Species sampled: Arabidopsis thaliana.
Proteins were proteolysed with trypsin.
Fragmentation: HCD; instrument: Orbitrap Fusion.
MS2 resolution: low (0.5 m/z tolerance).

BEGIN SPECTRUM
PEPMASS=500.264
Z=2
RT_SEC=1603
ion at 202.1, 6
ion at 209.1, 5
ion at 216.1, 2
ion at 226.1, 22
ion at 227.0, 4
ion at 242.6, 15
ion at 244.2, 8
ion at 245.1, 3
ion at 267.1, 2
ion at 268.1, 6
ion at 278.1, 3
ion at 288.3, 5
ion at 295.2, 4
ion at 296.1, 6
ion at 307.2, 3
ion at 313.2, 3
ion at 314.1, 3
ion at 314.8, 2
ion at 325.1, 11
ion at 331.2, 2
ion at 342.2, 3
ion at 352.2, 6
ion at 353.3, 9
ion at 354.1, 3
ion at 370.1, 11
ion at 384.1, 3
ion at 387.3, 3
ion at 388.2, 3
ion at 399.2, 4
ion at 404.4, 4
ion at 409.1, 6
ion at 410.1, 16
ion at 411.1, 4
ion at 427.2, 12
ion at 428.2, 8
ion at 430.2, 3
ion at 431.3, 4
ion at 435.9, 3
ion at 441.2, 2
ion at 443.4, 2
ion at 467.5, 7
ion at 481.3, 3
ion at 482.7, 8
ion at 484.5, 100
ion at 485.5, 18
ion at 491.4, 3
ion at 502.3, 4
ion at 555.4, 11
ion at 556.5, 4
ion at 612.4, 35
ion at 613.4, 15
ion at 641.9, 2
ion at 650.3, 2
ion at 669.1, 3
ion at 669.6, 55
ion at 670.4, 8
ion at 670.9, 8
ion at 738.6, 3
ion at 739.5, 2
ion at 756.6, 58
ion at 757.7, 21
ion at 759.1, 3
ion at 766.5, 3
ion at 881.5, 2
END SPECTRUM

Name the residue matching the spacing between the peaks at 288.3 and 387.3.
The difference is 99.0, which corresponds to valine (V), residue mass 99.1.

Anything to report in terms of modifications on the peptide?
No, nothing to report.

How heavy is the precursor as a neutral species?
998.513 Da [(m/z − 1.00728) × 2].

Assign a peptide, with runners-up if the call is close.
ENSGGAPVIR
Probability: 0.99

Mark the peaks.
288.3 y2, 387.3 y3, 484.5 y4, 555.4 y5, 612.4 y6, 669.6 y7, 756.6 y8, 244.2 b2, 331.2 b3, 388.2 b4, 613.4 b7, 467.5 y4-NH3, 738.6 y8-H2O, 226.1 b2-H2O, 313.2 b3-H2O, 427.2 b5-H2O, 216.1 a2, 370.1 b4-H2O or y8-H2O++, 485.5 y4 M+1, 556.5 y5 M+1, 670.4 y7 M+1, 757.7 y8 M+1

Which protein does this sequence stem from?
Homeobox-leucine zipper protein ANTHOCYANINLESS 2 (ANL2, Q0WV12), residues 474 to 483 (shared; other genes: 4).